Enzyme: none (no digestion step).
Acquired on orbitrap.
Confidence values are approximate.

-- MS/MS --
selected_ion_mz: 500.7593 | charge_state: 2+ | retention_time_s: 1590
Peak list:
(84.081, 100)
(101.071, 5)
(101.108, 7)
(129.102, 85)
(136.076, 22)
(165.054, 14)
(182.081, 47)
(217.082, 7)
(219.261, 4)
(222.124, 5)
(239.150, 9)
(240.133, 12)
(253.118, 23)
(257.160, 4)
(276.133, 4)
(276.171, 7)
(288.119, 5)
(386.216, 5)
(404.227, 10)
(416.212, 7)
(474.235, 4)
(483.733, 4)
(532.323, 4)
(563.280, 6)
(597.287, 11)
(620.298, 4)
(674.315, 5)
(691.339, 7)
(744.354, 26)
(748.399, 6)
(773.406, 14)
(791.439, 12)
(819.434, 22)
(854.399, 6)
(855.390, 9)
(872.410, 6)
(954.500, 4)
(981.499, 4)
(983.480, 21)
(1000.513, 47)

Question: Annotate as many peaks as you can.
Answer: y1 (182.081), y2 (253.118), y5 (597.287), y6 (744.354), y7 (872.410), b2 (257.160), b3 (404.227), b4 (532.323), b6 (748.399), b7 (819.434), y7-18 (854.399), y7-17 (855.390), b2-18 (239.150), b2-17 (240.133), b3-18 (386.216), a1 (101.108), a7 (791.439), parent (1000.513), internal SEA (288.119), internal KSEA (416.212), immonium K-17 (84.081), immonium Q (101.071), immonium Y (136.076)

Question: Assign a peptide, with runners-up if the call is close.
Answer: KQFKSEAY (prob. 0.99)

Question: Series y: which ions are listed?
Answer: y1, y2, y5, y6 and y7.

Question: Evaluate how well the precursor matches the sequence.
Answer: Error +1.5 ppm vs. calculated m/z 500.7585.